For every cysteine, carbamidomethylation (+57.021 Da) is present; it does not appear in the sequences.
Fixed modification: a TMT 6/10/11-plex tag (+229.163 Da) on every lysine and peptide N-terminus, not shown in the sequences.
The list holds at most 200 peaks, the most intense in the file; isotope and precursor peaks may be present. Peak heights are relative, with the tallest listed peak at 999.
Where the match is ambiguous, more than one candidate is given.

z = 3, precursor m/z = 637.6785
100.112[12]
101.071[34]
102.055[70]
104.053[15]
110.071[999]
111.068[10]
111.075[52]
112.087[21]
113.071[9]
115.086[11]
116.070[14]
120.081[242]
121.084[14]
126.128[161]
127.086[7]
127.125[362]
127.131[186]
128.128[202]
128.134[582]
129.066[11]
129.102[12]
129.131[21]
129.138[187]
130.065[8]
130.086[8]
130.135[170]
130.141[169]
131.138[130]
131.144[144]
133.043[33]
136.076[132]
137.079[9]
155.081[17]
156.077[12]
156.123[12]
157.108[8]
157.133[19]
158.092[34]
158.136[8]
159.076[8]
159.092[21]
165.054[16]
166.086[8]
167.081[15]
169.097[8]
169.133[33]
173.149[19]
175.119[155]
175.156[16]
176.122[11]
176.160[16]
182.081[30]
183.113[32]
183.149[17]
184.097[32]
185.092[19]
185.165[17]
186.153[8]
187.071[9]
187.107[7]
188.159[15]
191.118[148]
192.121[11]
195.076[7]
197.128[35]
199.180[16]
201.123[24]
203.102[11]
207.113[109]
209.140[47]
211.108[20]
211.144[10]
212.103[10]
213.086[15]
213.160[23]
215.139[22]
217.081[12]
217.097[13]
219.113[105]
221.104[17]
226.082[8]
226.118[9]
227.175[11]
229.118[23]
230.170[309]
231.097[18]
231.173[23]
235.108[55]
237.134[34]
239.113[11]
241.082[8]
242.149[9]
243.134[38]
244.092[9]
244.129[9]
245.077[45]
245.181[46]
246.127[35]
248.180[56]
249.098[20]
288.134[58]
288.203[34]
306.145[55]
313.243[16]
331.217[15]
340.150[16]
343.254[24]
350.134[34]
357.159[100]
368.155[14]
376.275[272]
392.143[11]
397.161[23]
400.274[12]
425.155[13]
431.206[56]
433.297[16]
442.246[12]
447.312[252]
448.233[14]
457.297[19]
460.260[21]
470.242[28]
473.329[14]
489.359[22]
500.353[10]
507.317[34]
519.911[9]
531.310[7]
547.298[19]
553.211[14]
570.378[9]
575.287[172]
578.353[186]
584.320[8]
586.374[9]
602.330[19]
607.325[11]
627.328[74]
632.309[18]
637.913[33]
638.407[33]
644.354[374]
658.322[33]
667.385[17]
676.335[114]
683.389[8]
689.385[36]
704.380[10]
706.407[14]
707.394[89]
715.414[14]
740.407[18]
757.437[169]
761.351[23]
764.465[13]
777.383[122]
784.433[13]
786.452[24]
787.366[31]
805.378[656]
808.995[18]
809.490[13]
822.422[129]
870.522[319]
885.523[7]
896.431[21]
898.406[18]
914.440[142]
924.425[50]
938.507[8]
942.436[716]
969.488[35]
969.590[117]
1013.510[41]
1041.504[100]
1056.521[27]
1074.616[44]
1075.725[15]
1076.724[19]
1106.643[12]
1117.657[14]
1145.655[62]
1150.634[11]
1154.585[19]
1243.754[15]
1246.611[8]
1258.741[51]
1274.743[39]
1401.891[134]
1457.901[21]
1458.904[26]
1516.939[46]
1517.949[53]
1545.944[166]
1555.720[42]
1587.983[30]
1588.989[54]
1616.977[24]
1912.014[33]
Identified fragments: 175.119 y1 | 288.203 y2 | 448.233 y3 | 547.298 y4 | 644.354 y5 | 757.437 y6 | 870.522 y7 | 969.590 y8 | 1106.643 y9 | 331.217 b1 | 460.260 b2 | 575.287 b3 | 676.335 b4 | 805.378 b5 | 942.436 b6 | 1041.504 b7 | 1154.585 b8 | 157.108 y1-H2O | 158.092 y1-NH3 | 431.206 y3-NH3 | 627.328 y5-NH3 | 740.407 y6-NH3 | 442.246 b2-H2O | 658.322 b4-H2O | 787.366 b5-H2O | 924.425 b6-H2O | 777.383 a5 | 914.440 a6 | 1013.510 a7 | 169.133 int(PV-CO) | 183.149 int(IP-CO) | 185.165 int(VI-CO) | 197.128 int(PV) | 199.180 int(II-CO) | 203.102 int(TE-CO) | 209.140 int(HV-CO) | 211.144 int(IP) | 213.086 int(TE-H2O) | 213.160 int(VI) | 217.081 int(DT) | 227.175 int(II) | 231.097 int(TE) | 237.134 int(HV) | 245.077 int(ED) | 357.159 int(PVC) | 368.155 int(TEH) | 470.242 int(IPVC) | 102.055 immonium E | 110.071 immonium H | 112.087 immonium R-NH3 | 133.043 immonium C(cam) | 230.170 intact tag | 126.128 tag reporter | 127.125 tag reporter | 127.131 tag reporter | 128.128 tag reporter | 128.134 tag reporter | 129.131 tag reporter | 129.138 tag reporter | 130.135 tag reporter | 130.141 tag reporter | 131.138 tag reporter | 131.144 tag reporter | 111.075 immonium H M+1 | 176.122 y1 M+1 | 231.173 intact tag M+1
Possible peptides:
* TEDTEHVIIPVCLR - near certain, 99%
Bonds covered: 13 of 13
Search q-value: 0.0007
Protein's organism: Homo sapiens
Precursor neutral mass: 1910.014 Da

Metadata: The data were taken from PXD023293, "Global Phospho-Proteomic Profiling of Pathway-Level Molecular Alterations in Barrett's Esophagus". Sample source (organism): Homo sapiens. The proteins were cleaved with trypsin. Analysis was carried out on Q Exactive HF-X. Note that fragments of known charge are reported as if singly charged.